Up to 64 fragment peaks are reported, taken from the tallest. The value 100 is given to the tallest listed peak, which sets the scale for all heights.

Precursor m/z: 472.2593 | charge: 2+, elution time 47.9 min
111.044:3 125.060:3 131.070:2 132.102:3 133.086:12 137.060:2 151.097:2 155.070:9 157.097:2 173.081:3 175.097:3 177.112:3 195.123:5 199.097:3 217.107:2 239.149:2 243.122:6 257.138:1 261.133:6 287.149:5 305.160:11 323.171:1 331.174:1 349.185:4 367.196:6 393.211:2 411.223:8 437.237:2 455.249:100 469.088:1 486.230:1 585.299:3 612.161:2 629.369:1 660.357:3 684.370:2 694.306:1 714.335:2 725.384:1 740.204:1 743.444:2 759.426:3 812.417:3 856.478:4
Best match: SPVAKDVDL
Probability: 0.90
Elemental formula: C41H70N10O15
Matched intensity: 7%
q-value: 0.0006
Protein match: Transitional endoplasmic reticulum ATPase (VCP, P55072)
Position in protein: 664-672
Taxon: Homo sapiens
Fragment annotation: y1 = 132.102, y6 = 660.357, y7 = 759.426, y8 = 856.478, b8 = 812.417, a2 = 157.097

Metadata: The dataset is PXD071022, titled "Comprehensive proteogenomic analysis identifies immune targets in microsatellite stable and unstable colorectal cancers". The sample was taken from Homo sapiens. Frozen tumour tissue was homogenised and lysed in CHAPS. MHC I complexes were immunoprecipitated with W6/32, eluted with acid and peptides desalted on C18 stage tips. Runs used a nanoLC Aurora 25 cm C18 column with a 106 min gradient on an Orbitrap Ascend in DDA mode. The peptides under study were measured in the absence of a protease digestion step. Source instrument: Orbitrap Ascend.